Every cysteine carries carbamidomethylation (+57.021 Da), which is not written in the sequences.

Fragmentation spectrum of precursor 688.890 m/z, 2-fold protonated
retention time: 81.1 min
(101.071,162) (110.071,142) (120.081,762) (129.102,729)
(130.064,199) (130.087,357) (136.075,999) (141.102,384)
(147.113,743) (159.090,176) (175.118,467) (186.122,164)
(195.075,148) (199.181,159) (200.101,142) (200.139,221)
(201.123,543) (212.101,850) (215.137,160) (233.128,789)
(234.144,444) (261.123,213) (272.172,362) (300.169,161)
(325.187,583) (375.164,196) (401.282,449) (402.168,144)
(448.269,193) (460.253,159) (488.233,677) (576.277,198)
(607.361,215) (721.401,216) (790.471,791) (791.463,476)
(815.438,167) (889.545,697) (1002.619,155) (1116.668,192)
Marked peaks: 147.113 -> y1; 234.144 -> y2; 448.269 -> y4; 790.471 -> y7; 889.545 -> y8; 1002.619 -> y9; 1116.668 -> y10; 607.361 -> y11++; 261.123 -> b2; 375.164 -> b3; 129.102 -> y1-H2O; 130.087 -> y1-NH3; 233.128 -> a2; 325.187 -> int(PNL); 101.071 -> Imm-Q; 136.075 -> Imm-Y
Suggested sequence: YPNLVTLQTLSK - 0.99
PTMs: none; Backbone bonds with an ion: 8 of 11; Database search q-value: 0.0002; Protein match: Histidinol-phosphate aminotransferase (HIS5, P07172); Location: 219-230; Taxon: Saccharomyces cerevisiae; Observed mass: 1375.765 Da; Stretches of unproven order: T6-Q8, T9-L10

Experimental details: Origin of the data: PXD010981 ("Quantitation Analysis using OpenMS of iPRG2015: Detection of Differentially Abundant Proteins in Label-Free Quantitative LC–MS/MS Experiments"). The specimen is from Saccharomyces cerevisiae. Benchmark study testing how statistical analysis affects the detection of differentially abundant proteins in label-free LC-MS/MS. Four samples with a constant yeast tryptic digest background were spiked with six proteins at different known amounts, and each sample was analysed in three acquisitions. This project holds the OpenMS analysis exported to mzTab. Recorded for this sample: strain: S288c (ATCC 204508); material: tryptic digest of whole cells with spiked-in protein digests; spike-in mixture: sample 1. Cleaved with trypsin. The instrument was Q Exactive, and the fragmentation method was HCD.